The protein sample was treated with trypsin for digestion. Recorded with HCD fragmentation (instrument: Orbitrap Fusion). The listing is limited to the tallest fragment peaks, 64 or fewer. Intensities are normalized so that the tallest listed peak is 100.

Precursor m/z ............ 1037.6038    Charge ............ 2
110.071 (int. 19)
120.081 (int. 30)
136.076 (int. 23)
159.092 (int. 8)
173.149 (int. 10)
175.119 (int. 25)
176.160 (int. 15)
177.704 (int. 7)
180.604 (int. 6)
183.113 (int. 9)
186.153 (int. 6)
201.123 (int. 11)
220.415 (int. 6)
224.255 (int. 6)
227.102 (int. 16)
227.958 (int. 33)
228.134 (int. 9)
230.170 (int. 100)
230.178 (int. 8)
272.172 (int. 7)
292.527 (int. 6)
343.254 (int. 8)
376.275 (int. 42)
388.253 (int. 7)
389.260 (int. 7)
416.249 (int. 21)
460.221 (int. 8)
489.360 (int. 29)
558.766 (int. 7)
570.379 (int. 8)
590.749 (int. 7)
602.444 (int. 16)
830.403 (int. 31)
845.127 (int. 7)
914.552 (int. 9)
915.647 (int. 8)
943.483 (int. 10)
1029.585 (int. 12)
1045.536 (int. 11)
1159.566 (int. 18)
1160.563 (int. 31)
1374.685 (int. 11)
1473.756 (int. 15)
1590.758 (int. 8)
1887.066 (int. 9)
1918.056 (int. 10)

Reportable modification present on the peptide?
Affirmative: a TMT 6/10/11-plex tag on the N-terminus and a TMT 6/10/11-plex tag on K14.

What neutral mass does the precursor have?
In daltons, 2073.193, from (m/z − 1.00728) × 2.

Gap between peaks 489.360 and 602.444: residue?
The residue mass of leucine or isoleucine (L/I) is 113.084, which matches the gap of 113.084.

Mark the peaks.
376.275 = y1, 489.360 = y2, 602.444 = y3, 915.647 = y6, 416.249 = b1, 830.403 = b5, 943.483 = b6, 1159.566 = b8, 388.253 = a1, 159.092 = immonium W, 230.170 = whole tag

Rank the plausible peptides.
[+229.1629]-WNGQDLTDLTVLIK[+229.1629]
ID confidence: 0.99
Other contenders: none close

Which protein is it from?
Aconitate hydratase, mitochondrial (mAcon1, Q9VIE8), residues 582 to 595.

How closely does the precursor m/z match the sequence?
With a calculated m/z of 1037.6011, the error comes to +2.6 ppm.

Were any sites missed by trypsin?
Zero.

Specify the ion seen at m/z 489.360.
The peak at m/z 489.360 is the ion y2, which here means the last 2 residues (IK), charge 1+.